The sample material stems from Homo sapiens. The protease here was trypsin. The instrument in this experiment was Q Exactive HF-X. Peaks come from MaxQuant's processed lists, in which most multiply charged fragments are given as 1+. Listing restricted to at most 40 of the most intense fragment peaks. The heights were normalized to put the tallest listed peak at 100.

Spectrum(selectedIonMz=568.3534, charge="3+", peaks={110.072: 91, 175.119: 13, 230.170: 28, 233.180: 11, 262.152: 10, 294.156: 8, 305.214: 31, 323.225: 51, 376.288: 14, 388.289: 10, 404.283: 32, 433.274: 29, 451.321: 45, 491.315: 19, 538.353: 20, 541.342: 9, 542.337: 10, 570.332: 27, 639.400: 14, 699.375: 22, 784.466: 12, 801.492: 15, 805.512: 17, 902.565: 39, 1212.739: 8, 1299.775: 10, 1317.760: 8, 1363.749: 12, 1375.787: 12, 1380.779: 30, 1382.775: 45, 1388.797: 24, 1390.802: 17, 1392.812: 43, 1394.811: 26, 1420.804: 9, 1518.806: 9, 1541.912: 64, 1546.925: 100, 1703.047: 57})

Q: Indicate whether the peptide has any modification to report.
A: Yes. Modification list: a TMTpro tag on the N-terminus and a TMTpro tag on K11.

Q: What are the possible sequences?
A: (tmtpro)-VSPGRPPGSIK(tmtpro), almost certain, 99%

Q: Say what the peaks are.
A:
ion	m/z
precursor	1703.047
y1	451.321
y6	902.565
b1	404.283
whole tag	305.214
b9^2	570.332
b2	491.315
y5	805.512
b5	801.492
a1	376.288
b5-17	784.466
y10	1299.775
y9	1212.739

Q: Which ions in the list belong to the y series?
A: y1, y5, y6, y9 and y10.

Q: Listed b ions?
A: b1, b2, b5 and b9.